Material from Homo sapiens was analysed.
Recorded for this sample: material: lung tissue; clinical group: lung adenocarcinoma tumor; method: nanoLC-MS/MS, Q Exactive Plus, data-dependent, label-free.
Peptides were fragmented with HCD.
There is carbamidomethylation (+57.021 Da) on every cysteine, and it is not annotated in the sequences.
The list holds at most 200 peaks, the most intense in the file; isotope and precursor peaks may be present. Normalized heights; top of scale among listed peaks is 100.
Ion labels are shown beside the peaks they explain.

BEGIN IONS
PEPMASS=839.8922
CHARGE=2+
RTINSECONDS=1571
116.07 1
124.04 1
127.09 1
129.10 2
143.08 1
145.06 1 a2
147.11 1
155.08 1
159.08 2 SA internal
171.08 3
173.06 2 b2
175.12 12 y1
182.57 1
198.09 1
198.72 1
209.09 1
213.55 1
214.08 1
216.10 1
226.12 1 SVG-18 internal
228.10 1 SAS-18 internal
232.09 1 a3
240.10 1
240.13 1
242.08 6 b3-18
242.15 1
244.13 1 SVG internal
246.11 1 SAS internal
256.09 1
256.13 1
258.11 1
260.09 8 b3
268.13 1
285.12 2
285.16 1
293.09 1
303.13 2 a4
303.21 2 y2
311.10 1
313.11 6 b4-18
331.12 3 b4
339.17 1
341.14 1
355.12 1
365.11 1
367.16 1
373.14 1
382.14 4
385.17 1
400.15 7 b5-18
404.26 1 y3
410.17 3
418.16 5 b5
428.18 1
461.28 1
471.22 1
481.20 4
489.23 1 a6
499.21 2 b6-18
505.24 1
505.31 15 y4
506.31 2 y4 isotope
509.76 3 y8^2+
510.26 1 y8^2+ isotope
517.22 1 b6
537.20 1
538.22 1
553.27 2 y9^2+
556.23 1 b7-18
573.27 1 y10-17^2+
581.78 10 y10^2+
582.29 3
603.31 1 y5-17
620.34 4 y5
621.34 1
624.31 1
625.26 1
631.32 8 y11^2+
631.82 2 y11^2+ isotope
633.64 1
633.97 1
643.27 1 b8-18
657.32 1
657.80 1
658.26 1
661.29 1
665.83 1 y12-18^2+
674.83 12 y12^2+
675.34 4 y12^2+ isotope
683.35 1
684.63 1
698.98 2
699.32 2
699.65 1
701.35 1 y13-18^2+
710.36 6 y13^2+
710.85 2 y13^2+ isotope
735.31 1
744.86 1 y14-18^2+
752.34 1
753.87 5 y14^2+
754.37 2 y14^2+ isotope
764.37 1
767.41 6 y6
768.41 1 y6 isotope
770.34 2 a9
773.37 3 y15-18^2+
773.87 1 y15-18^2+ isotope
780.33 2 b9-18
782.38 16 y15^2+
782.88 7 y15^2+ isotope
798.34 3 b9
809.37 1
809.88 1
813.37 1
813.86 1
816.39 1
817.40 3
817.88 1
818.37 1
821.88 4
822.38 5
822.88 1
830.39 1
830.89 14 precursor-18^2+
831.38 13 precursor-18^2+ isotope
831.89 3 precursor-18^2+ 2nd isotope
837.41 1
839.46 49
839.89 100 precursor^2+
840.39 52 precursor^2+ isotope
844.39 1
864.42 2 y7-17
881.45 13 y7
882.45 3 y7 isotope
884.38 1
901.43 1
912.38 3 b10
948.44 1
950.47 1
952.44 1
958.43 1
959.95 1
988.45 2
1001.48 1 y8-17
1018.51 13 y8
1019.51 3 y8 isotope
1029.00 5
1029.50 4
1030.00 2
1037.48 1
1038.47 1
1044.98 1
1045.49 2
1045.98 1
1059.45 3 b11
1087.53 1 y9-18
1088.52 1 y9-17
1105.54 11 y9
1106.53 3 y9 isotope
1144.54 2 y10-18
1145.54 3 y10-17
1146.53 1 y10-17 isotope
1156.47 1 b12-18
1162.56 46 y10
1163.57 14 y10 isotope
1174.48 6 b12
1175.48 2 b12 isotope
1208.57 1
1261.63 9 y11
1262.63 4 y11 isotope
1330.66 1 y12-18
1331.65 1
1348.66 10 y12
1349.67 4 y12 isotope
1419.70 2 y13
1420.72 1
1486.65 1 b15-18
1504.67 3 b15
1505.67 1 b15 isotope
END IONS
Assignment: DGSASVGSHNFDTTKR
P(correct): 0.99
Close rivals: -
PTMs: none
Elemental formula: C68H107N23O27
Precursor mass error: -0.5 ppm
Matched intensity: 78%
Backbone bonds with an ion: 15 of 15
Taxon: Homo sapiens
Observed mass: 1677.770 Da
Residues the ladder does not order: none